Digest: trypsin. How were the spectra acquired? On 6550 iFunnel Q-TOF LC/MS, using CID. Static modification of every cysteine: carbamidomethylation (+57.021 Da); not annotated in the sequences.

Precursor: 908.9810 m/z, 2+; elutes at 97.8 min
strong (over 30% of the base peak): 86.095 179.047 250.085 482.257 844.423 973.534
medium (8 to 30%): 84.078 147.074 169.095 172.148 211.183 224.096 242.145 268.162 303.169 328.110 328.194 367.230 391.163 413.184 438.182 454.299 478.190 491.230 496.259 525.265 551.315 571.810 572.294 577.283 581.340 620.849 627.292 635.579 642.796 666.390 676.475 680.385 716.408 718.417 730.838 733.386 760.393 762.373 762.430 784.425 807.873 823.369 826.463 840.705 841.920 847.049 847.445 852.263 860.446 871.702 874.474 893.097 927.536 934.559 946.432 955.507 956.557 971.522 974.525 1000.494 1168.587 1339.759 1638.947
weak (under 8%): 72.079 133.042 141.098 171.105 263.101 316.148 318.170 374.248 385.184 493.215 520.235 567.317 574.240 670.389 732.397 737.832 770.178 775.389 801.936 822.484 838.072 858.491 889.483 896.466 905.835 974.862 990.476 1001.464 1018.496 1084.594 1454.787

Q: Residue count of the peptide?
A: Its length is 17 residues.

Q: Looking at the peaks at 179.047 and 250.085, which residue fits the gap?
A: The residue matching the gap of 71.038 is alanine (A), residue mass 71.037.

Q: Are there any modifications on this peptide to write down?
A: No, nothing to report.

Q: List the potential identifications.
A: VLLQDFTGVPAVVDLAC
ID confidence: very strong, 99%

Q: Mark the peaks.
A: imm. V at 72.079, imm. L/I at 86.095, imm. C(cam) at 133.042, y1+ at 179.047, y2+ at 250.085, int(VPA) at 268.162, int(VPAV) at 367.230, int(QDF) at 391.163, b4+ at 454.299, y4+ at 478.190, int(PAVVD) at 482.257, b5-H2O+ at 551.315, b6+ at 716.408, y8+ at 844.423, b8+ at 874.474, b9-H2O+ at 955.507, b9+ at 973.534, y10+ at 1000.494, b13+ at 1339.759, b14+ at 1454.787

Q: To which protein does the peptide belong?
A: Aconitate hydratase (L484_026617, W9T0N0, Morus notabilis), residues 147 to 163; the same sequence is also encoded elsewhere (other genes: 1).

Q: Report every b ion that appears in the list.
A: b4, b6, b8, b9, b13 and b14.

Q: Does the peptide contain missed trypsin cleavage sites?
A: No, none.